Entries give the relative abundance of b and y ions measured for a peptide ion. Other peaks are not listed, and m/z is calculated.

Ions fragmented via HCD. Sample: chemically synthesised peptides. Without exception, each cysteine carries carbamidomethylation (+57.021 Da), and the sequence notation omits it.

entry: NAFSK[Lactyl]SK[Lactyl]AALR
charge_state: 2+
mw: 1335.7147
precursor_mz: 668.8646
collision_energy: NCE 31
moz: [175.119, 186.087, 288.203, 333.156, 354.172, 359.240, 420.188, 430.277, 454.230, 459.274, 502.790, 576.325, 620.304, 630.393, 707.336, 717.425, 907.452, 917.541, 1004.573, 1049.526, 1151.642, 1222.679]
height: [100.0, 48.1, 7.0, 43.1, 0.6, 18.7, 2.9, 47.8, 9.7, 24.7, 19.0, 10.4, 16.4, 23.0, 8.2, 87.1, 4.3, 45.6, 85.4, 6.1, 51.3, 0.5]
label: ["y1", "b2", "y2", "b3", "b6^2", "y3", "b4", "y4", "b7^2", "y7^2", "y8^2", "y9^2", "b5", "y5", "b6", "y6", "b7", "y7", "y8", "b9", "y9", "y10"]

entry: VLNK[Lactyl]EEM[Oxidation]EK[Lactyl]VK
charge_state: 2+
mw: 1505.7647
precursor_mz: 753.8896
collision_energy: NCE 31
moz: [147.113, 213.160, 246.181, 327.203, 446.297, 527.319, 575.340, 590.792, 647.813, 656.361, 722.375, 785.404, 851.418, 932.439, 980.461, 1180.577, 1294.620, 1407.704]
height: [66.8, 100.0, 36.1, 19.9, 26.3, 14.2, 25.9, 14.6, 2.7, 10.2, 12.8, 5.7, 63.9, 2.1, 63.6, 41.3, 28.0, 7.1]
label: ["y1", "b2", "y2", "b3", "y3", "b4", "y4", "y8^2", "y9^2", "b5", "y5", "b6", "y6", "b7", "y7", "y8", "y9", "y10"]

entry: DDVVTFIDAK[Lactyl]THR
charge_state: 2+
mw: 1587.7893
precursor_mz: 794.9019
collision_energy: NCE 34
moz: [175.119, 231.061, 312.178, 330.130, 413.226, 429.198, 456.749, 530.246, 530.283, 580.807, 613.342, 630.341, 677.314, 684.379, 799.406, 912.490, 1059.558, 1160.606, 1259.674]
height: [28.7, 24.7, 6.0, 68.2, 10.7, 9.5, 3.4, 6.7, 5.7, 8.7, 6.9, 5.5, 4.6, 38.6, 53.8, 51.0, 59.7, 100.0, 53.7]
label: ["y1", "b2", "y2", "b3", "y3", "b4", "y7^2", "b5", "y8^2", "y9^2", "y4", "y10^2", "b6", "y5", "y6", "y7", "y8", "y9", "y10"]

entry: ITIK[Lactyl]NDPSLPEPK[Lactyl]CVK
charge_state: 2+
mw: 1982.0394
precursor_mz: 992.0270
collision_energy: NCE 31
moz: [147.113, 215.139, 246.181, 328.223, 528.339, 606.328, 642.382, 757.409, 789.425, 832.423, 854.462, 1054.578, 1129.592, 1377.726, 1768.915]
height: [54.9, 94.1, 39.1, 13.7, 100.0, 2.9, 8.9, 95.6, 6.1, 9.3, 2.4, 24.2, 1.3, 9.1, 1.9]
label: ["y1", "b2", "y2", "b3", "b4", "y4", "b5", "b6", "b13^2", "y6", "b7", "b9", "y9", "b12", "y14"]

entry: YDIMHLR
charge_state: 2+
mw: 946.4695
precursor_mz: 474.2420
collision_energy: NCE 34
moz: [175.119, 278.655, 279.098, 288.203, 335.197, 392.182, 392.710, 425.262, 556.302, 660.281, 669.386, 784.413]
height: [75.7, 10.9, 46.6, 26.1, 11.0, 6.0, 9.7, 70.9, 100.0, 2.8, 81.4, 88.0]
label: ["y1", "y4^2", "b2", "y2", "y5^2", "b3", "y6^2", "y3", "y4", "b5", "y5", "y6"]

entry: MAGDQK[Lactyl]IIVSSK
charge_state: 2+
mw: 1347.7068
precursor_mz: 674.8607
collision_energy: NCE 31
moz: [147.113, 203.085, 234.145, 260.106, 321.177, 375.133, 420.245, 487.798, 533.329, 545.311, 601.808, 646.413, 703.308, 846.529, 929.476, 974.588, 1028.544, 1089.615, 1115.577, 1146.636, 1202.609, 1217.674]
height: [59.9, 50.1, 27.1, 18.6, 100.0, 12.8, 42.8, 13.4, 46.6, 8.3, 6.2, 40.4, 9.1, 25.9, 1.3, 12.6, 5.1, 12.7, 1.3, 65.6, 3.6, 9.2]
label: ["y1", "b2", "y2", "b3", "y3", "b4", "y4", "y8^2", "y5", "y9^2", "b11^2", "y6", "b6", "y7", "b8", "y8", "b9", "y9", "b10", "y10", "b11", "y11"]

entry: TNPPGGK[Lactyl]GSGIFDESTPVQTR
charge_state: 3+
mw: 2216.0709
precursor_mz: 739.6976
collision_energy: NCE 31
moz: [175.119, 216.098, 276.167, 300.677, 313.151, 362.685, 404.225, 410.203, 463.222, 467.225, 503.294, 590.286, 593.299, 600.346, 675.338, 701.394, 718.854, 724.362, 781.384, 788.426, 847.423, 868.416, 875.934, 907.434, 917.469, 925.437, 1001.497, 1032.496, 1179.564]
height: [54.9, 5.8, 2.3, 5.4, 4.0, 2.6, 1.0, 4.2, 2.2, 0.3, 4.2, 2.9, 2.3, 20.6, 0.5, 5.1, 2.3, 3.2, 0.4, 8.6, 100.0, 2.9, 0.9, 3.1, 3.2, 3.7, 3.9, 4.5, 0.7]
label: ["y1", "b2", "y2", "y5^2", "b3", "b7^2", "y3", "b4", "b10^2", "b5", "y4", "y10^2", "b12^2", "y5", "y12^2", "y6", "y13^2", "b7", "b8", "y7", "y15^2", "b9", "y16^2", "b18^2", "y8", "b10", "y19^2", "y9", "y10"]

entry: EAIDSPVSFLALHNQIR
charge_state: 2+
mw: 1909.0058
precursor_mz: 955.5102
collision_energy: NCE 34
moz: [175.119, 201.087, 288.203, 314.171, 416.262, 429.198, 482.788, 516.230, 530.305, 556.322, 599.838, 613.283, 649.372, 667.363, 697.899, 712.351, 741.415, 780.448, 798.928, 851.485, 855.470, 890.989, 946.452, 964.569, 1059.536, 1111.637, 1198.669, 1297.738, 1380.716, 1394.790, 1481.822, 1596.849, 1709.933]
height: [13.1, 33.5, 5.4, 5.0, 8.0, 5.6, 1.6, 6.0, 25.0, 2.2, 9.0, 3.0, 3.3, 52.8, 22.3, 2.4, 12.0, 41.2, 4.0, 66.6, 2.6, 1.1, 4.0, 51.1, 3.6, 43.3, 80.3, 20.6, 1.0, 100.0, 26.5, 26.8, 2.0]
label: ["y1", "b2", "y2", "b3", "y3", "b4", "y8^2", "b5", "y4", "y9^2", "y10^2", "b6", "y11^2", "y5", "y12^2", "b7", "y13^2", "y6", "y14^2", "y7", "y15^2", "y16^2", "b9", "y8", "b10", "y9", "y10", "y11", "b13", "y12", "y13", "y14", "y15"]

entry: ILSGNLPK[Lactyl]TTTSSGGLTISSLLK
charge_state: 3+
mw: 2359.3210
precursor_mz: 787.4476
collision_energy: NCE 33
moz: [147.113, 187.144, 227.175, 260.197, 314.207, 371.229, 381.242, 460.313, 660.429, 761.477, 874.561, 951.015, 1051.073, 1107.615]
height: [30.5, 13.2, 10.8, 13.4, 66.7, 14.5, 8.8, 21.6, 13.4, 39.6, 40.8, 95.4, 100.0, 44.8]
label: ["y1", "y3^2", "b2", "y2", "b3", "b4", "y7^2", "y4", "y6", "y7", "y8", "b19^2", "b21^2", "b22^2"]